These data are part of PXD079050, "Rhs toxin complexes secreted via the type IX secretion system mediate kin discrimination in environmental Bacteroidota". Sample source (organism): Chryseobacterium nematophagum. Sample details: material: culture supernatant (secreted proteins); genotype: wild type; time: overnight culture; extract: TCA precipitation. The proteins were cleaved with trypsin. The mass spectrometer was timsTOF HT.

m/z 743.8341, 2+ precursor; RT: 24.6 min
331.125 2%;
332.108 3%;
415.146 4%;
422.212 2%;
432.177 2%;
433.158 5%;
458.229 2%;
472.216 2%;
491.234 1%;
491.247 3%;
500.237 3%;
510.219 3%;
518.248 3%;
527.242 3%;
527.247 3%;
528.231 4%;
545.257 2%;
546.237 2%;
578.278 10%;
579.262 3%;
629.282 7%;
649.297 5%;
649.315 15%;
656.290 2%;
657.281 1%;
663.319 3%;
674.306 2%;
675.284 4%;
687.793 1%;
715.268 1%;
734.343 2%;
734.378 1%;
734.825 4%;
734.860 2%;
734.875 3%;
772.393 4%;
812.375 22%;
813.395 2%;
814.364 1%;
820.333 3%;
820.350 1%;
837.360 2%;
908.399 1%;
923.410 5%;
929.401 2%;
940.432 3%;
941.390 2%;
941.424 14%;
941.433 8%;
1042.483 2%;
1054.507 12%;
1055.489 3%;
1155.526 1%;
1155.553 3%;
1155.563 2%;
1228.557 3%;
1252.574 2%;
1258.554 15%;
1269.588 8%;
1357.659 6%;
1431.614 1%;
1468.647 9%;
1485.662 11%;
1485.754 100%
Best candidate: SENTLQ[+0.9840]YASTNEK via the M+1 peak (prob. 90%)
Chemical formula: C61H96N16O27; Theoretical neutral mass: 1484.6631 Da; Share of listed intensity explained: 38%; Protein: DUF4377 domain-containing protein (D1632_09285, A0A3M7LDV6); Species: Chryseobacterium nematophagum; Observed mass: 1485.654 Da (M+1 peak); Residues whose order the peaks leave open: S1-E2, T10-K13
Annotation: 491.247 -> y4 | 578.278 -> y5 | 649.315 -> y6 | 812.375 -> y7 | 941.424 -> y8 | 1054.507 -> y9 | 1155.553 -> y10 | 1269.588 -> y11 | 331.125 -> b3 | 432.177 -> b4 | 545.257 -> b5 | 674.306 -> b6 | 837.360 -> b7 | 908.399 -> b8 | 923.410 -> y8-H2O | 1252.574 -> y11-NH3 | 415.146 -> b4-NH3 | 527.247 -> b5-H2O | 528.231 -> b5-NH3 | 656.290 -> b6-H2O | 657.281 -> b6-NH3 | 820.333 -> b7-NH3 | 734.343 -> p-H2O++ | 734.825 -> p-NH3++ | 1485.662 -> p